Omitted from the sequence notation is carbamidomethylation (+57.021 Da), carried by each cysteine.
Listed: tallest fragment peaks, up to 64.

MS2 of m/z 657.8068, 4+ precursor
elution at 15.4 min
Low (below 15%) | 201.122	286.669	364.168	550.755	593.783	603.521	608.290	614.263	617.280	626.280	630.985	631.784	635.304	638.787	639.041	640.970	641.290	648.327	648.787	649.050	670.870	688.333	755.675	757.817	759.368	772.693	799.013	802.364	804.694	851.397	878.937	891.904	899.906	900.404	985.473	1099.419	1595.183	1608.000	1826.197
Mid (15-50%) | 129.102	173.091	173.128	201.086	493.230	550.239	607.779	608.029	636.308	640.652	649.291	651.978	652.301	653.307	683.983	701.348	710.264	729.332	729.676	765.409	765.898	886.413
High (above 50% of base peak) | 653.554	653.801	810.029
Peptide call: SLNQHQRIHTGEKPYECGECGK - strong
Elemental formula: C108H170N36O37S2
Calculated monoisotopic mass: 2627.1969 Da
Mass error: +0.5 ppm
Bond coverage: 9 of 21
Precursor neutral mass: 2627.198 Da
Order taken from the database: S1-L2, N3-Q4, H5-Q6, R7-H9, T10-E12, P14-E16, G18-E19, C20-K22
Annotation: [(364.168, "y3"), (550.239, "y5"), (710.264, "y6"), (1099.419, "y9"), (614.263, "y10^2"), (757.817, "y13^2"), (640.970, "y16^3"), (729.332, "y18^3"), (810.029, "y20^3"), (607.779, "y20^4"), (201.122, "b2"), (701.348, "b12^2"), (765.409, "b13^2"), (755.675, "b19^3"), (129.102, "y1-H2O"), (173.128, "a2"), (653.307, "precursor-H2O^4"), (653.554, "precursor-NH3^4"), (608.029, "y20^4 iso1"), (653.801, "precursor-NH3^4 iso1")]

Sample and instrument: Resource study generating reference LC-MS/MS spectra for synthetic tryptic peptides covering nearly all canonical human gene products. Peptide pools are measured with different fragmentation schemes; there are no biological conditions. The sample: run type: standard. The spectra were recorded with HCD fragmentation. Source: synthetic peptides.